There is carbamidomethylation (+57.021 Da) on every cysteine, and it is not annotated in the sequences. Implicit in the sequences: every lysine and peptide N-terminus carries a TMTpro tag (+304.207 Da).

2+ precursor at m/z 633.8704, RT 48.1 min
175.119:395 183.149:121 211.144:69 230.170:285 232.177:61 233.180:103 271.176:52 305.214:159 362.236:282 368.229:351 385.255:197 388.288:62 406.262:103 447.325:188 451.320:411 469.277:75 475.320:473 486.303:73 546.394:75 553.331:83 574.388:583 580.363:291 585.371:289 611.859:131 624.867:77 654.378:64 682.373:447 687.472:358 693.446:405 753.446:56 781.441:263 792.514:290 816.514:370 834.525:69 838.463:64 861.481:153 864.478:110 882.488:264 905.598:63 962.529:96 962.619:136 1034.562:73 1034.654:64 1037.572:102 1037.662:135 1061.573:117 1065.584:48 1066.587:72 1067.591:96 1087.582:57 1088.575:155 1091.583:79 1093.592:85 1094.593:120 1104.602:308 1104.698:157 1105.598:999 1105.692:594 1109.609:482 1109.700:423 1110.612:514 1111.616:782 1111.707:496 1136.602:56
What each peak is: {"175.119": "y(1)", "385.255": "y(3)", "486.303": "y(4)", "585.371": "y(5)", "861.481": "y(7)", "406.262": "b(1)", "553.331": "b(2)", "682.373": "b(3)", "781.441": "b(4)", "882.488": "b(5)", "271.176": "y(2)-NH3", "368.229": "y(3)-NH3", "469.277": "y(4)-NH3", "864.478": "b(5)-H2O", "654.378": "a(3)", "753.446": "a(4)", "624.867": "prec-H2O++", "305.214": "tag ion"}
Candidate peptides:
1. TFEVTPIR (prob. 0.99)
Molecular formula: C52[13C]7H96N12[15N]2O16; Calculated monoisotopic mass: 1265.7304 Da; Precursor error: -3.3 ppm; Share of listed intensity explained: 23%; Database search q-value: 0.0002; From protein: Delta(14)-sterol reductase LBR (LBR, Q14739); Protein positions: 196-203; Neutral mass: 1265.726 Da; Order not shown by the fragments: P6-I7

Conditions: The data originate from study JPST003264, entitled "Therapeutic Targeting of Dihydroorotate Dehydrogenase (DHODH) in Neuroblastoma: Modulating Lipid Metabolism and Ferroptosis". Taxon: Homo sapiens. Sample conditions: strain: SK-N-BE(2)C; material: cells; medium: DMEM with 10% fetal bovine serum; mixed conditions: Regorafenib vs DMSO vehicle, DHODH shRNA knockdown vs LacZ control; fraction: fraction 7. Proteins were proteolysed with trypsin. The spectra come from Orbitrap Fusion Lumos, and fragmentation was by HCD.